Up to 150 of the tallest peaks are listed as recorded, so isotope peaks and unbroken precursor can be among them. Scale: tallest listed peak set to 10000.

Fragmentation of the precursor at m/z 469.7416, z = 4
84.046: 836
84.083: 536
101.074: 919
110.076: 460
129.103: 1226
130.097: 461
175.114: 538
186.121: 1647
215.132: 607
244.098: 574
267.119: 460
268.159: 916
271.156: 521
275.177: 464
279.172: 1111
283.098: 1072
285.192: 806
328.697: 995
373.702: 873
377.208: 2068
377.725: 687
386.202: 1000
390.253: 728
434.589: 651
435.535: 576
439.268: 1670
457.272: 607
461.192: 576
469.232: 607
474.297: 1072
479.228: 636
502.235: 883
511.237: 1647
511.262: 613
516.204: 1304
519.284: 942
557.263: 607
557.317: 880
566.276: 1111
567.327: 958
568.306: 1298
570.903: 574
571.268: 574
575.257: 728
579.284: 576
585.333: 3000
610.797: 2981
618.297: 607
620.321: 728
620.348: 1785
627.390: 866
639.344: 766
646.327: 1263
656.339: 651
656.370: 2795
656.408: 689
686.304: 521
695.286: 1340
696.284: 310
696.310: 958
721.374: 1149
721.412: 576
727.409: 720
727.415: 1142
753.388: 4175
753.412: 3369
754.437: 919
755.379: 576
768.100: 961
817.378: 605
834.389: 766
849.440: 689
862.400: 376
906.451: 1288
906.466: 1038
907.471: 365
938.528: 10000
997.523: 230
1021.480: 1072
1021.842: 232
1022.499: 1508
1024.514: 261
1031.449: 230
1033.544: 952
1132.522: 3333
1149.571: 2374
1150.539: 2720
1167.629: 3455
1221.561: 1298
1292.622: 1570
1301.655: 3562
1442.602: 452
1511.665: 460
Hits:
  [+57.0215]-VKATQAAQDGQTTESRK	long shot
  VK[+57.0215]ATQAAQDGQTTESRK	long shot
Localization is not certain.
Annotation (best match): 390.25: y(3) +SRK | 519.28: y(4) +E | 620.35: y(5) +T | 721.37: y(6) +T | 849.44: y(7) +Q | 906.47: y(8) +G | 1021.48: y(9) +D | 1149.57: y(10) +Q | 610.80: y(11)(2+) +A | 646.33: y(12)(2+) +A | 285.19: b(2) +[+57.0215]-VK | 457.27: b(4) +AT | 585.33: b(5) +Q | 656.37: b(6) +A | 727.41: b(7) +A | 502.24: y(9)-18(2+) | 1132.52: y(10)-17 | 566.28: y(10)-18(2+) | 439.27: b(4)-18 | 567.33: b(5)-18 | 568.31: b(5)-17 | 639.34: b(6)-17 | 129.10: a(1) | 907.47: y(8) isotope

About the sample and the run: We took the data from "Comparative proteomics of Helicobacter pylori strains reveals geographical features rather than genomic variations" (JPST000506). Experimental condition: organism: Helicobacter pylori. Protein cleavage by trypsin.